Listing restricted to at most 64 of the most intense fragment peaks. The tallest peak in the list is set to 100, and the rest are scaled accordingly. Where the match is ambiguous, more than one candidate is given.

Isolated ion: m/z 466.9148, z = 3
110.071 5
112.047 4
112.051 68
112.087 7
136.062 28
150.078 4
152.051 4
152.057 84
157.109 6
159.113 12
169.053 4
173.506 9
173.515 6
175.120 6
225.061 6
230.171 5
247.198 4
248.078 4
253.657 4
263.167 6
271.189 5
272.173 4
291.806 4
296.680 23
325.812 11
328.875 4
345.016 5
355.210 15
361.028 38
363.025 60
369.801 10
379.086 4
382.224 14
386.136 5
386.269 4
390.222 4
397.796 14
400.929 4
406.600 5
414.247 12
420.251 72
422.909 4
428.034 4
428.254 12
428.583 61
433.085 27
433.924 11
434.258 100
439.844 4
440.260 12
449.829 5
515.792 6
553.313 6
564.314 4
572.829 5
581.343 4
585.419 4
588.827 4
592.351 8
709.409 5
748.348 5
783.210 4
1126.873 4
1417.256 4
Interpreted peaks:
- 175.12: y1 +R
- 272.17: y2 +P
- 263.17: y4^2+ +PR
- 709.41: y6 +PS
- 355.21: y6^2+
- 386.27: b1 +[TMT6plex]-R
- 157.11: y1-18
- 253.66: b2-17^2+
- 592.35: b3-98
- 296.68: b3-98^2+
- 434.26: precursor-98^3+
- 110.07: imm(H)
- 112.09: imm(R-17)
- 230.17: tag ion
Candidates:
  [TMT6plex]-RHS[Phospho]PSPRPR, very strong
Modified residues: a TMT 6/10/11-plex tag on the N-terminus and phosphorylation on S3; Formula: C53[13C]4H97N21[15N]O17P; Theoretical neutral mass: 1397.7244 Da; Share of listed intensity explained: 22%; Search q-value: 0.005; Protein: Serine/arginine repetitive matrix protein 1 (SRRM1, Q8IYB3); Residues: 681-689; Measured neutral mass: 1397.723 Da; Residues the ladder does not order: H2-S3, P4-S5, P6-R7

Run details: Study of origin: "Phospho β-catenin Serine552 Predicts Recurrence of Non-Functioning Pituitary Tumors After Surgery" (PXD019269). Organism(s): Homo sapiens. Experimental condition: material: pituitary tumour tissue; clinical group: non-functioning pituitary tumour; extract: TiO2 phosphopeptide enrichment; tmt channels: non-invasive/non-recurrent (126), invasive (127, 129), recurrent (130); fraction: bRPLC fraction 5. Enzymatic digestion was performed using trypsin. The fragmentation method was HCD, and the measurements were made on LTQ Orbitrap.